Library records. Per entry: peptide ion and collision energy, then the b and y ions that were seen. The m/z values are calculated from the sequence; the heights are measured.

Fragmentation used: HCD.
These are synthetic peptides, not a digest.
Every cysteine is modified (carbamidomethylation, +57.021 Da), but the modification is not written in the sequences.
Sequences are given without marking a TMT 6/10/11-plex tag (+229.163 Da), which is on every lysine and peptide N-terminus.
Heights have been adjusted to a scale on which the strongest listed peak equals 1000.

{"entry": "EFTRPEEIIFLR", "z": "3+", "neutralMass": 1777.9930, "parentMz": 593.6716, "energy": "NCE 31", "mz": [175.1190, 359.2128, 382.2186, 435.2714, 495.2663, 506.2812, 508.7924, 548.3555, 559.7876, 607.3289, 616.3297, 661.4396, 672.8717, 710.9010, 746.4059, 763.4300, 790.4822, 802.9479, 1016.5775], "RelativeIntensity": [400, 100, 500, 67, 133, 167, 133, 133, 233, 67, 200, 167, 567, 167, 1000, 67, 200, 400, 333], "ann": ["y1", "b1", "b4 2+", "y3", "b6 2+", "b2", "y8 2+", "y4", "b7 2+", "b3", "b8 2+", "y5", "b9 2+", "y11 2+", "b10 2+", "b4", "y6", "b11 2+", "y8"]}

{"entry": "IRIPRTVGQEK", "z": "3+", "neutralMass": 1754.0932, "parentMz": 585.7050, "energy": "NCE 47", "mz": [250.1813, 253.1628, 343.2543, 376.2757, 433.3003, 499.3554, 505.3183, 533.3583, 561.8691, 572.3378, 612.4395, 628.8798, 633.3769, 690.3984, 709.4922, 789.4668, 890.5145, 1379.8320], "RelativeIntensity": [190, 140, 360, 1000, 140, 310, 420, 50, 170, 130, 70, 100, 80, 620, 120, 130, 110, 70], "ann": ["b2 2+", "y2 2+", "b1", "y1", "b5 2+", "b2", "y2", "b7 2+", "b8 2+", "y8 2+", "b3", "y9 2+", "y3", "y4", "b4", "y5", "y6", "b10"]}

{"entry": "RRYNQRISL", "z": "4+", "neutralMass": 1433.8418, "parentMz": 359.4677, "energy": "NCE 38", "mz": [132.1019, 181.4623, 193.6393, 219.1339, 271.6898, 273.8311, 316.5173, 332.2180, 353.2215, 368.5510, 386.2713, 406.2457, 410.2430, 435.2563, 447.2456, 474.2723, 488.3191, 616.3777, 730.4206, 893.4839, 947.5373], "RelativeIntensity": [433, 100, 67, 250, 67, 100, 167, 33, 300, 333, 67, 67, 350, 50, 50, 1000, 67, 33, 50, 17, 17], "ann": ["y1", "b2 3+", "b1 2+", "y2", "b2 2+", "b4 3+", "b5 3+", "y3", "b3 2+", "b6 3+", "b1", "b7 3+", "b4 2+", "b8 3+", "y7 2+", "b5 2+", "y4", "y5", "y6", "y7", "b5"]}

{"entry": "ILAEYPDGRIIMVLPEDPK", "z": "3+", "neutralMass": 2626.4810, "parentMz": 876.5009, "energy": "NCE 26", "mz": [343.2543, 407.7290, 456.3383, 473.3285, 527.3754, 588.3555, 622.8455, 656.4180, 679.3875, 735.9295, 798.9709, 801.4498, 814.4508, 819.4814, 850.9840, 905.0107, 907.5260, 927.5349, 986.5424, 1020.5737, 1031.5610, 1078.0872, 1086.5823, 1143.1243], "RelativeIntensity": [90, 50, 50, 1000, 30, 20, 40, 70, 10, 30, 460, 30, 130, 40, 130, 40, 280, 30, 70, 30, 170, 760, 20, 40], "ann": ["b1", "y5 2+", "b2", "y2", "b3", "y3", "b9 2+", "b4", "b10 2+", "b11 2+", "y12 2+", "b12 2+", "y5", "b5", "b13 2+", "y14 2+", "b14 2+", "y6", "y15 2+", "b16 2+", "b7", "b17 2+", "y17 2+", "y18 2+"]}

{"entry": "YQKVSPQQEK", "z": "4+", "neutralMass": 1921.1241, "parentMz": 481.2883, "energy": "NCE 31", "mz": [376.2757, 429.7478, 439.7787, 473.2638, 489.3128, 505.3183, 521.2921, 532.8289, 633.3769, 645.3845, 709.4138, 761.4355, 858.4882], "RelativeIntensity": [420, 200, 430, 60, 370, 360, 40, 1000, 430, 220, 30, 50, 80], "ann": ["y1", "y5 2+", "b3 2+", "y6 2+", "b4 2+", "y2", "b2", "b5 2+", "y3", "b7 2+", "b8 2+", "y4", "y5"]}